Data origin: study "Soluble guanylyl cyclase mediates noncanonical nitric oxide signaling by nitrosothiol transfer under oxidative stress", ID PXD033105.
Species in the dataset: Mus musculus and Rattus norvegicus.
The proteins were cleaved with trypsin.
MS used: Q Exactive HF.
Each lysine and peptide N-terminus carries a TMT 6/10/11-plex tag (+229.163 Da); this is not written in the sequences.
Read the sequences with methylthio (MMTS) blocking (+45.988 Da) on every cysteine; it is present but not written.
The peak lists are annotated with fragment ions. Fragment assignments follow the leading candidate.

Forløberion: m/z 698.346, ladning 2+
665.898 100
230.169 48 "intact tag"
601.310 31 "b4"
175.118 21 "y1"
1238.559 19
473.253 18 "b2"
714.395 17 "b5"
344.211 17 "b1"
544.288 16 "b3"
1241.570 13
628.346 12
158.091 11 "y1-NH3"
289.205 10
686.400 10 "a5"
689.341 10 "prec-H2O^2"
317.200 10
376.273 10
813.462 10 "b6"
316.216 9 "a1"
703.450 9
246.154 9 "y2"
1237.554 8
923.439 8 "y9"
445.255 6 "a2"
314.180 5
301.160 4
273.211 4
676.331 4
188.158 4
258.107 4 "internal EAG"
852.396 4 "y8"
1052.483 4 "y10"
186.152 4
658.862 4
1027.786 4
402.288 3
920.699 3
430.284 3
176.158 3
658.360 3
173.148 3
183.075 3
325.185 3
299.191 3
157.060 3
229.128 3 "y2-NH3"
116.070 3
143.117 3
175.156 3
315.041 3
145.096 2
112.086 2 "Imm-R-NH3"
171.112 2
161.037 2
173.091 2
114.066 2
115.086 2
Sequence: NEAGIVSCTAR (confidence 99%)
Mods: only the fixed ones | Explained intensity: 48% | Cleavages seen: 8 of 10 | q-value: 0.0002